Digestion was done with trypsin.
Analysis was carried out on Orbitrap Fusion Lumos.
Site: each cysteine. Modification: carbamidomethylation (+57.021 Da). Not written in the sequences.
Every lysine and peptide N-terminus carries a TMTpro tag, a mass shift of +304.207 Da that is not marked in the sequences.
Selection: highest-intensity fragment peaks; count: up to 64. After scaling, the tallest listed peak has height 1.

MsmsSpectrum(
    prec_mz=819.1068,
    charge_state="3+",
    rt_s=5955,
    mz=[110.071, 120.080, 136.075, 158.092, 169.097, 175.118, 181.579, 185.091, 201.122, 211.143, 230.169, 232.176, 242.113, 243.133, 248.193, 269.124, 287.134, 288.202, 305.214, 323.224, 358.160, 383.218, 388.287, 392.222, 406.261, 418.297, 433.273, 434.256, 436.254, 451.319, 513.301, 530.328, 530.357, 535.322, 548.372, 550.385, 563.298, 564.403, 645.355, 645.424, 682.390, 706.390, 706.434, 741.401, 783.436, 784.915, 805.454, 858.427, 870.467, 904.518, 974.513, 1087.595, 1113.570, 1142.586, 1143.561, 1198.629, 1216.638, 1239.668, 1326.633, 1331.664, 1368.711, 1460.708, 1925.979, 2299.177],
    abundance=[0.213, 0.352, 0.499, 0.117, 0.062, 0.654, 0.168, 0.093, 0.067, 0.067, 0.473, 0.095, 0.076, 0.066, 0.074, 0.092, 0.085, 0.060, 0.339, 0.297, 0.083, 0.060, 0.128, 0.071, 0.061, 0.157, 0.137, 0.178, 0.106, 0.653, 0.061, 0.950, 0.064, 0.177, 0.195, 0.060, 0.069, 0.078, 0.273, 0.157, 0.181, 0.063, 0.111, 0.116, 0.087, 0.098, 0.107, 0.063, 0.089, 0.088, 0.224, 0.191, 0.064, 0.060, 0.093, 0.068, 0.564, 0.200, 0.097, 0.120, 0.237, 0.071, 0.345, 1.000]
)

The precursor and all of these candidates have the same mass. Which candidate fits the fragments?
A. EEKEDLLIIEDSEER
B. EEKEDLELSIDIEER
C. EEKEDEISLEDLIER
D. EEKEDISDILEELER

Option C: EEKEDEISLEDLIER. Per candidate, the matched b and y ions number 7 for A, 9 for B, 15 for C and 7 for D.

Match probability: 99%
Annotated peaks:
175.118 y(1)
530.328 y(4)
645.355 y(5)
974.513 y(8)
1087.595 y(9)
1216.638 y(10)
1331.664 y(11)
1460.708 y(12)
434.256 b(1)
563.298 b(2)
1239.668 b(5)
1368.711 b(6)
741.401 b(7)++
784.915 b(8)++
1925.979 b(11)
158.092 y(1)-NH3
287.134 y(2)-NH3
513.301 y(4)-NH3
1198.629 y(10)-H2O
406.261 a(1)
358.160 internal DEI
305.214 intact tag